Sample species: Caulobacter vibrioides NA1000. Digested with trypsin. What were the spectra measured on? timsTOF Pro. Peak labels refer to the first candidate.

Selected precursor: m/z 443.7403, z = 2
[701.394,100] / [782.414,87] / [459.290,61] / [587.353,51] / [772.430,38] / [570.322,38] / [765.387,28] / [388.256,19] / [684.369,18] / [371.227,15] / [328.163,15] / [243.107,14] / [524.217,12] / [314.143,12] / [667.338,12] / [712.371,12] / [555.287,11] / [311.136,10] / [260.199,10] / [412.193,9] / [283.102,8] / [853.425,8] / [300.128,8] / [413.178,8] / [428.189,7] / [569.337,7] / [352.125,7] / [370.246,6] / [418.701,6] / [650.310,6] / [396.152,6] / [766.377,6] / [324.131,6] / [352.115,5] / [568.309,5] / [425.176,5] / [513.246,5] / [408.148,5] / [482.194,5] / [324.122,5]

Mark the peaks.
| m/z | ion |
|---|---|
| 243.107 | NQ internal |
| 260.199 | y2 |
| 283.102 | b3-NH3 |
| 300.128 | b3 |
| 328.163 | QAQ internal |
| 370.246 | y3-H2O |
| 371.227 | y3-NH3 |
| 388.256 | y3 |
| 428.189 | b4 |
| 459.290 | y4 |
| 482.194 | b5-NH3 |
| 570.322 | y5-NH3 |
| 587.353 | y5 |
| 684.369 | y6-NH3 |
| 701.394 | y6 |
| 772.430 | y7 |

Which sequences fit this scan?
#1 NANQAQIK (prob. 99%)